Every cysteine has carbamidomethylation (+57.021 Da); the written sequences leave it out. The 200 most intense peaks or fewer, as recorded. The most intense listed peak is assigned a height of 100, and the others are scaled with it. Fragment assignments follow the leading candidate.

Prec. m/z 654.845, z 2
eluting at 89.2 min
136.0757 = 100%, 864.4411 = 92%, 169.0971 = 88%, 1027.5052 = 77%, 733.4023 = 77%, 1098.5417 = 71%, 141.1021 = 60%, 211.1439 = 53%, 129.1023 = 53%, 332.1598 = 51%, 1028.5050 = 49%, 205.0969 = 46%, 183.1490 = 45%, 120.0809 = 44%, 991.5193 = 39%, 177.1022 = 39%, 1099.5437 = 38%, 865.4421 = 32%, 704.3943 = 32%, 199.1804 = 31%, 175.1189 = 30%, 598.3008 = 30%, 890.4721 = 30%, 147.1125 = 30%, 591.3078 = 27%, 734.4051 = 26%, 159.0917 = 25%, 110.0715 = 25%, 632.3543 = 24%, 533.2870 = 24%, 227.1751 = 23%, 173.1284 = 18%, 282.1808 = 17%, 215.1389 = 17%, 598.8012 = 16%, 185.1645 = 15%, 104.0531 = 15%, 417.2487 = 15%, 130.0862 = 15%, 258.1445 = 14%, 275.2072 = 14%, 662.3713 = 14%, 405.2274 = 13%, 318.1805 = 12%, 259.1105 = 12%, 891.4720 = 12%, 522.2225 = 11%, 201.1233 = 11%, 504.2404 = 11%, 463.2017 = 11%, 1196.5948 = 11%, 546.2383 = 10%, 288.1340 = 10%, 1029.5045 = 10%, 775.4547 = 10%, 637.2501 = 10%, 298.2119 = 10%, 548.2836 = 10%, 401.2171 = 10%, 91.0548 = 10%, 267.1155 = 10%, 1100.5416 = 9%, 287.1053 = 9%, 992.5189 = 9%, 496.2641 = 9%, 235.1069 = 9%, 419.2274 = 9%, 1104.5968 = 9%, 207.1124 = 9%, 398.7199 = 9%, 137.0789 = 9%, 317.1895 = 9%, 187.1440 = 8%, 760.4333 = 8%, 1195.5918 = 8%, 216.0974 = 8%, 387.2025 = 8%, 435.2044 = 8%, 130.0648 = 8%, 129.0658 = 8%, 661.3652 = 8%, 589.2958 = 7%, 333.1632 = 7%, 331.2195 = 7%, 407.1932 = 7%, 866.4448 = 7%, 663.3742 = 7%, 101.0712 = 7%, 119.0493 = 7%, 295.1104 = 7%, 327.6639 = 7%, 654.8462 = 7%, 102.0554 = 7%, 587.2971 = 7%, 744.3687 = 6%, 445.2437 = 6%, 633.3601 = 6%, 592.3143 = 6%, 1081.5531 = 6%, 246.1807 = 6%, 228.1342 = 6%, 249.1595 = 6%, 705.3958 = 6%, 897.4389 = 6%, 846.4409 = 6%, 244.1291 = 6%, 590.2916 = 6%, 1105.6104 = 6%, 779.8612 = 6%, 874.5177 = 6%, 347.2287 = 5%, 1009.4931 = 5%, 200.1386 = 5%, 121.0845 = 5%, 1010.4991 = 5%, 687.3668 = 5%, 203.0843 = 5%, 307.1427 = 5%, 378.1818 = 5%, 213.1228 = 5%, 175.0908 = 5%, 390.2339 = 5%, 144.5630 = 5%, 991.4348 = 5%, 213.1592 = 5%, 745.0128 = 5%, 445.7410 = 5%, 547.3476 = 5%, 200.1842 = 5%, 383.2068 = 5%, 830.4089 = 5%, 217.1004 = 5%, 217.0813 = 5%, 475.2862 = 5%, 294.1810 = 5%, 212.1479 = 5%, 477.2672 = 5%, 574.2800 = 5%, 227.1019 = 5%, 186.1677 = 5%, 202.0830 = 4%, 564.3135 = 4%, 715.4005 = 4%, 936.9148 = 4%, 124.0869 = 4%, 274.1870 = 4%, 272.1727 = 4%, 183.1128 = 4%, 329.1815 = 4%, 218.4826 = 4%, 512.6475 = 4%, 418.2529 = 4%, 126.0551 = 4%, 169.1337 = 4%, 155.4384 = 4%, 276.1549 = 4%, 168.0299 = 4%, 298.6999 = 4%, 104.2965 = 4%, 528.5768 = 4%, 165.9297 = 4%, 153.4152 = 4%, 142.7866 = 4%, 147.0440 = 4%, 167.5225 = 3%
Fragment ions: y1 +R = 175.1189, y2 +V = 274.1870, y3 +M = 405.2274, y4 +Q = 533.2870, y5 +V = 632.3543, y6 +T = 733.4023, y7 +M = 864.4411, y8 +Y = 1027.5052, y9 +A = 1098.5417, y10 +P = 1195.5918, y10^2+ = 598.3008, b2 +LP = 211.1439, b3 +A = 282.1808, b4 +Y = 445.2437, y8-H2O = 1009.4931, y10-H2O^2+ = 589.2958, a2 = 183.1490, a4 = 417.2487, parent^2+ = 654.8462, internal TVQ = 329.1815, internal PAY = 332.1598, internal PAYM = 463.2017, imm. Q = 101.0712, imm. M = 104.0531, imm. Y = 136.0757, imm. Y isotope = 137.0789, b2 isotope = 212.1479, internal PAY isotope = 333.1632, a4 isotope = 418.2529, y10^2+ isotope = 598.8012, y5 isotope = 633.3601, y6 isotope = 734.4051, y7 isotope = 865.4421, y7 2nd isotope = 866.4448, y8-H2O isotope = 1010.4991, y8 isotope = 1028.5050, y8 2nd isotope = 1029.5045, y9 isotope = 1099.5437, y9 2nd isotope = 1100.5416, y10 isotope = 1196.5948
Possible peptides:
1. LPAYMTVQMVR - 99%
Theoretical neutral mass: 1307.6730 Da
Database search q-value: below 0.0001
Order taken from the database: none

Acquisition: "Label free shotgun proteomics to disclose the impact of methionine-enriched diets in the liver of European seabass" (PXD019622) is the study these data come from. Sample from Dicentrarchus labrax. The sample: material: liver; time: 85 days of feeding. Digestion: trypsin. For these measurements the instrument was Q Exactive.